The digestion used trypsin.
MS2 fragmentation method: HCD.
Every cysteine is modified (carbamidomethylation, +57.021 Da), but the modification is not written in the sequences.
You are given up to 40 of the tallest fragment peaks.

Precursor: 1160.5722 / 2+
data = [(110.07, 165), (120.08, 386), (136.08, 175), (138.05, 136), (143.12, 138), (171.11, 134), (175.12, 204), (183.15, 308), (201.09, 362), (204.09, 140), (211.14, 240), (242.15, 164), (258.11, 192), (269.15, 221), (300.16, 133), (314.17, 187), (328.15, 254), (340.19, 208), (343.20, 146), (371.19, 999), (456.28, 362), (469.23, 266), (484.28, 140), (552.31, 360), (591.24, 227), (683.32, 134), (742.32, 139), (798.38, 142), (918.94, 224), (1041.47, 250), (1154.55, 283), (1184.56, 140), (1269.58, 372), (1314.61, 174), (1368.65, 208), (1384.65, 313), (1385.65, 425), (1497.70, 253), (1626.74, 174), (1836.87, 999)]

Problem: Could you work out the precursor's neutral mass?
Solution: 2319.130 Da = 2 × (m/z − 1.00728).

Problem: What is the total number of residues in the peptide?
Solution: Residues: 20.

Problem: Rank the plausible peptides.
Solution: AELGIPLEEVDLNEMDYLTR
Chance of being right: 99%
Runners-up: none found

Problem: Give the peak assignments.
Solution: Y immonium (136.08), int(LG-CO) (143.12), int(LG) (171.11), y(1) (175.12), int(IP-CO) (183.15), b(2) (201.09), int(IP) (211.14), int(ELG) (300.16), b(3) (314.17), int(PLE) (340.19), a(4) (343.20), b(4) (371.19), a(5) (456.28), int(PLEE) (469.23), b(5) (484.28), y(4) (552.31), int(PLEEVD) (683.32), y(6) (798.38), y(15)^2 (918.94), y(8) (1041.47), y(9) (1154.55), y(10) (1269.58), y(11) (1368.65), y(12) (1497.70), y(13) (1626.74), y(15) (1836.87)

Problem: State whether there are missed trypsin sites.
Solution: No, none.

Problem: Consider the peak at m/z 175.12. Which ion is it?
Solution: Ion y(1) is the peak at m/z 175.12: the last residue (R), charge 1+.

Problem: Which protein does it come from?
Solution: Isopentenyl-diphosphate Delta-isomerase 1 (Idi1, P58044, Mus musculus), residues 114 to 133.